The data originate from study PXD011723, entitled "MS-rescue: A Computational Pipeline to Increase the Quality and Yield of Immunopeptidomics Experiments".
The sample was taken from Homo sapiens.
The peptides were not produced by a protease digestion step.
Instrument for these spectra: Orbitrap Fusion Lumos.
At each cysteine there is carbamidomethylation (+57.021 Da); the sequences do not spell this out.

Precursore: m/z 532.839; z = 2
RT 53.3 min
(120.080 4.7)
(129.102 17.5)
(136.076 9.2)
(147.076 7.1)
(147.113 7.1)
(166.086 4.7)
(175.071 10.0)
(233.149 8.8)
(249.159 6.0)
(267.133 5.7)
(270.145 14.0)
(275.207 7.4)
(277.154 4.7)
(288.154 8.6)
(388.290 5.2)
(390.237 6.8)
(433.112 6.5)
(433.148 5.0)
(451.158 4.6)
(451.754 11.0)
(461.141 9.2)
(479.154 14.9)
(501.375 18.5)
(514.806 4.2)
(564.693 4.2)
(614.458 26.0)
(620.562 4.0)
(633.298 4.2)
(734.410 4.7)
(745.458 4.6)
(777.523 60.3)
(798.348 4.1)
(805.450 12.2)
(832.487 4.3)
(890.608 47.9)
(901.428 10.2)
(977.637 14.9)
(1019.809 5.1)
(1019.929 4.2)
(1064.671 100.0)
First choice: SSLYIILKK (0.99)
Modified residues: none
Elemental formula: C51H89N11O13
Explained intensity: 72%
Bond coverage: 8 of 8
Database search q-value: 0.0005
Source protein: Nuclear pore complex protein Nup205 (NUP205, Q92621)
Location: 1394-1402
Interpreted peaks:
129.10: y1-H2O
136.08: imm(Y)
147.08: a2
147.11: y1
175.07: b2
249.16: internal LY-CO
270.15: b3-H2O
275.21: y2
277.15: internal LY
288.15: b3
388.29: y3
390.24: internal LYI
501.38: y4
614.46: y5
777.52: y6
890.61: y7
977.64: y8
1064.67: precursor